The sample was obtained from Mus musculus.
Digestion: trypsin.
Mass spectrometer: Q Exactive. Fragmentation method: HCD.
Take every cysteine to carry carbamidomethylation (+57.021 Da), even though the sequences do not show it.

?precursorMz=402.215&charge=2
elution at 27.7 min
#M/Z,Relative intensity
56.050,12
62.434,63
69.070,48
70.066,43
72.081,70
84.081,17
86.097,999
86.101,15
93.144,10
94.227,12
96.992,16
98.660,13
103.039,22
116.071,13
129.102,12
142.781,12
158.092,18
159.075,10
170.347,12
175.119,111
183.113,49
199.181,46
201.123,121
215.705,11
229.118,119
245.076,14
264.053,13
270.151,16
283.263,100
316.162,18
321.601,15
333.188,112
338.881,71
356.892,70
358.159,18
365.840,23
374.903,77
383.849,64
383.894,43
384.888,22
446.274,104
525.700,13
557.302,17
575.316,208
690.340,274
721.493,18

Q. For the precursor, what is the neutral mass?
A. 802.415 Da, which is the difference m/z − 1.00728 multiplied by 2.

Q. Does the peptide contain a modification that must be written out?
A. Nope.

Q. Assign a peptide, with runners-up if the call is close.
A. IDELSAR, very high, 99%

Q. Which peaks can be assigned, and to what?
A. 86.10 -> imm L/I, 158.09 -> y1-NH3, 159.08 -> internal SA, 175.12 -> y1, 201.12 -> a2, 229.12 -> b2, 245.08 -> internal DE, 316.16 -> y3-NH3, 333.19 -> y3, 358.16 -> b3, 446.27 -> y4, 557.30 -> y5-H2O, 575.32 -> y5, 690.34 -> y6

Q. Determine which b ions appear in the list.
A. b2 and b3.

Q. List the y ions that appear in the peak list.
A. y1, y3, y4, y5 and y6.

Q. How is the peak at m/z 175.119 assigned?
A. The ion observed at m/z 175.119 is y1. It represents the last residue (R), charge 1+.

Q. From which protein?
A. Semaphorin-4D (Sema4d, O09126), residues 835 to 841.